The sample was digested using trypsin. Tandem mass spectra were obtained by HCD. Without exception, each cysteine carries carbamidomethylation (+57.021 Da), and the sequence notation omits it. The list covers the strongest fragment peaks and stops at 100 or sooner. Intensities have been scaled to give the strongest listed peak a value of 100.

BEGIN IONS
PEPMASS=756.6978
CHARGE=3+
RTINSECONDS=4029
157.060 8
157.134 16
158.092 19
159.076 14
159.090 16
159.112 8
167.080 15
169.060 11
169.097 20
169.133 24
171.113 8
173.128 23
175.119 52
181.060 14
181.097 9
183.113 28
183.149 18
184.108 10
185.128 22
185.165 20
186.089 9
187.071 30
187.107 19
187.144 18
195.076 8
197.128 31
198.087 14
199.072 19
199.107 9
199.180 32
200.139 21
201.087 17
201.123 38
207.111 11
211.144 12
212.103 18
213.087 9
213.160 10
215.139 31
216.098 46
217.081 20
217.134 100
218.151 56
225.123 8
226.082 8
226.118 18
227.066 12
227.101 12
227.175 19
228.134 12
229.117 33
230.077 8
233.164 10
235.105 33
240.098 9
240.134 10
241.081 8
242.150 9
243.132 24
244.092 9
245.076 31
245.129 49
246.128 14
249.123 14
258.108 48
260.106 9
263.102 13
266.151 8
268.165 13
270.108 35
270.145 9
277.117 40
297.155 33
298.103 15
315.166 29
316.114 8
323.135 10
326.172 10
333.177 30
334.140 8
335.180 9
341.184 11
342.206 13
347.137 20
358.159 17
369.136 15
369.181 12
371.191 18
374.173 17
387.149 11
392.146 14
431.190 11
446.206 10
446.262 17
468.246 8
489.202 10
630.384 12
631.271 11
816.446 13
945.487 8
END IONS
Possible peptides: {"VSQMIEDFEPFEGEALLDAK": 0.90}
Error: +2.1 ppm | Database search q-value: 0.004 | Observed mass: 2267.072 Da | Order not fixed by the main ion series: V1-S2, I5-F11, G13-E14, A15-L16, A19-K20
Assigned peaks: 159.112: a2, 169.097: b2-H2O, 187.107: b2, 200.139: y2-H2O, 201.123: y2-NH3, 218.151: y2, 297.155: b3-H2O, 315.166: b3, 333.177: y3, 446.206: b4, 446.262: y4, 630.384: y6, 816.446: y8, 945.487: y9